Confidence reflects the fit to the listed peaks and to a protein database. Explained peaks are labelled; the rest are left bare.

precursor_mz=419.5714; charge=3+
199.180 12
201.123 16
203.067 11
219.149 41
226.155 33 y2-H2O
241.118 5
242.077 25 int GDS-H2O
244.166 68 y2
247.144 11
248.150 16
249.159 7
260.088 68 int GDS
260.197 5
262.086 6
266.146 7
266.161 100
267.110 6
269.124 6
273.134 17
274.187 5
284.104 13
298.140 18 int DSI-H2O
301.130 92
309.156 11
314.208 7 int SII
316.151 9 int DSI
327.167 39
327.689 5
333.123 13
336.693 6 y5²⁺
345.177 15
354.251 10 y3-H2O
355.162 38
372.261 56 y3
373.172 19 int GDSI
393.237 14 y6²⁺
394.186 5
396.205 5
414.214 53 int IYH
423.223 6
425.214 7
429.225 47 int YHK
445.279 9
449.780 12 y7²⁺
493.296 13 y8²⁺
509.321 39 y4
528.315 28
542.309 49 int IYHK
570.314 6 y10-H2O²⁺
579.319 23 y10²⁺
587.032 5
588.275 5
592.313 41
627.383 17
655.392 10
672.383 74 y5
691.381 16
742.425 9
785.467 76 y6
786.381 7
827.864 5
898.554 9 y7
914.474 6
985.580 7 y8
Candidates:
1) VGDSIIYHKPK | 99%
Modifications: none
Formula: C58H93N15O16
Calculated monoisotopic mass: 1255.6925 Da
Precursor error: -0.1 ppm
Share of listed intensity explained: 52%
Taxon: Chlorobaculum tepidum
Order not fixed by the main ion series: G2-D3, P10-K11

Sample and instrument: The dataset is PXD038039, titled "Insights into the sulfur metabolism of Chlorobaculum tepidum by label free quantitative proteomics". The specimen is from Chlorobaculum tepidum TLS. Experimental condition: material: extracellular sulfur globules; time: 40 hours post incubation. The peptides come from proteins digested with trypsin. Fragmentation method: HCD.